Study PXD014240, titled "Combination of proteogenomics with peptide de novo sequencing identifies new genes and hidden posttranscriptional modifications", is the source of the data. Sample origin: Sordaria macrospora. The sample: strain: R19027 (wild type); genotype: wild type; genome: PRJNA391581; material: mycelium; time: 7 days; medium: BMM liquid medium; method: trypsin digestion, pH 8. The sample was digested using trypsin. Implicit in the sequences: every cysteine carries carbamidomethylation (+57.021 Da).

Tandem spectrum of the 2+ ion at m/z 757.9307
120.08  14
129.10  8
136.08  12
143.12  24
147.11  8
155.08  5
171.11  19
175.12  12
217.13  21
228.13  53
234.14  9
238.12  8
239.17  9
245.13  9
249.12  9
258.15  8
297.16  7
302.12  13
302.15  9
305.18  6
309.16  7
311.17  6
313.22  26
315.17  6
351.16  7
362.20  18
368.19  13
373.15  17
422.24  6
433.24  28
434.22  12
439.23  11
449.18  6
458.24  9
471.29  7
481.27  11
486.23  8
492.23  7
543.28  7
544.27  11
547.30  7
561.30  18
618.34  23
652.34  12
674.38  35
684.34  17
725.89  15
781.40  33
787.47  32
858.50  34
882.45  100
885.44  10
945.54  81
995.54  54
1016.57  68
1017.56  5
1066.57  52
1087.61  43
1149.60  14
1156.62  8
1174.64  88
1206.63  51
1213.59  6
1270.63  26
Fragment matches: 129.10 (y1-H2O) | 143.12 (a2) | 147.11 (y1) | 171.11 (b2) | 228.13 (b3) | 234.14 (y2) | 258.15 (GLS internal) | 305.18 (y3) | 362.20 (y4) | 433.24 (y5) | 481.27 (b6-H2O) | 543.28 (y6-H2O) | 544.27 (y6-NH3) | 561.30 (y6) | 674.38 (y7) | 787.47 (y8) | 858.50 (y9) | 945.54 (y10) | 1016.57 (y11) | 1087.61 (y12) | 1174.64 (y13)
Proposed sequence: GLGLSAASALLQAGASK
Reliability: 99%
Molecular formula: C65H115N19O22
Monoisotopic mass: 1513.8464 Da
Precursor error: +0.3 ppm
Share of listed intensity explained: 46%
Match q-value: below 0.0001
From protein: NADPH-dependent beta-ketoacyl reductase (RhlG) (SMACR_02554, A0A8S8ZGK9)
Taxon: Sordaria macrospora
Precursor neutral mass: 1513.847 Da
Order not shown by the fragments: G1-L2
Likely interfering peptide: FPGM(ox)AITYALMQR, 2+, precursor 757.88. Ions: 175.12 (y1) | 245.13 (b2) | 302.15 (b3) | 434.22 (y3) | 449.18 (b4) | 547.30 (y4) | 618.34 (y5) | 781.40 (y6) | 882.45 (y7) | 995.54 (y8) | 1066.57 (y9) | 1270.63 (y11)